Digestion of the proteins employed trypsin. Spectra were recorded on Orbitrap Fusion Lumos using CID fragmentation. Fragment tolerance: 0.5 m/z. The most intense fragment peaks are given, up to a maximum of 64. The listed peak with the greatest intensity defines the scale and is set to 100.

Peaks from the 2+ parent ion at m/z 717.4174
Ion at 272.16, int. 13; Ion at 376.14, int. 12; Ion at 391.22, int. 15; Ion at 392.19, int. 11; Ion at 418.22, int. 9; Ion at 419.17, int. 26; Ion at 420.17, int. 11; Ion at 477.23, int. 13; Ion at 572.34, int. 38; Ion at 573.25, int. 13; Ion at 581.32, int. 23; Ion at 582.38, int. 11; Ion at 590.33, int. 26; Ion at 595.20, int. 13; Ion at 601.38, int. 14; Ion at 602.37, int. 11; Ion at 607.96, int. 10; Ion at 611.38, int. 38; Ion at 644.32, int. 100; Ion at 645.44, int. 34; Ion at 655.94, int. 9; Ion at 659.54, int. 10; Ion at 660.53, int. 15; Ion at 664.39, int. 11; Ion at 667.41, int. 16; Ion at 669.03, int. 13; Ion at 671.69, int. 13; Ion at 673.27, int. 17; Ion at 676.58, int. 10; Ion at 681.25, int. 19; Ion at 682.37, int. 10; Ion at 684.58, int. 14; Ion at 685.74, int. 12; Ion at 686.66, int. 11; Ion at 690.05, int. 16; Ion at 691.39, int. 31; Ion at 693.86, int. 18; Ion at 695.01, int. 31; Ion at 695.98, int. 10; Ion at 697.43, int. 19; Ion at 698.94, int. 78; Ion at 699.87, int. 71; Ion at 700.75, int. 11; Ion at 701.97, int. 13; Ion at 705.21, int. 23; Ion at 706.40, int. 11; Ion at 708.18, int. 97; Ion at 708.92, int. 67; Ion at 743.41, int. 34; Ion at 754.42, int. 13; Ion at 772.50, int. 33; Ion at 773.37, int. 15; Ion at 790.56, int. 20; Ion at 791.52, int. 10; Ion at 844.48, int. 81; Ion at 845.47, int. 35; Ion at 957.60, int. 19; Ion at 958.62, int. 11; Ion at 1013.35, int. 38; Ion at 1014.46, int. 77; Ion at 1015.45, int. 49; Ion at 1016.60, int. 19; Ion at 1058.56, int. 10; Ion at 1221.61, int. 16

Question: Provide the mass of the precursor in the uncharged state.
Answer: 1432.820 Da = 2 × (m/z − 1.00728).

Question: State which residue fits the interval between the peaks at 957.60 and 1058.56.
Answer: It works out to 100.96, which fits threonine (T) (residue mass 101.05).

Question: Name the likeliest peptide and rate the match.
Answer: LVYTLTVPEATVK, probability 0.99

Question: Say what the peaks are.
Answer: 418.22: y4, 644.32: y6, 743.41: y7, 844.48: y8, 957.60: y9, 1058.56: y10, 1221.61: y11, 611.38: y11²⁺, 376.14: b3, 477.23: b4, 590.33: b5, 691.39: b6, 790.56: b7, 572.34: b5-H2O, 772.50: b7-H2O, 708.18: parent-H2O²⁺, 573.25: b5-H2O iso1, 645.44: y6 iso1, 773.37: b7-H2O iso1, 791.52: b7 iso1, 845.47: y8 iso1, 958.62: y9 iso1

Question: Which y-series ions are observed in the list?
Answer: y4, y6, y7, y8, y9, y10 and y11.

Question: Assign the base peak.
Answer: The identity of the m/z 644.32 peak is y6: the last 6 residues (PEATVK), charge 1+.

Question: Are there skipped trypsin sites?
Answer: None present.

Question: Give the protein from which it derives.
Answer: Platelet-derived growth factor receptor alpha (PDGFRA, P16234, Homo sapiens), residues 271 to 283.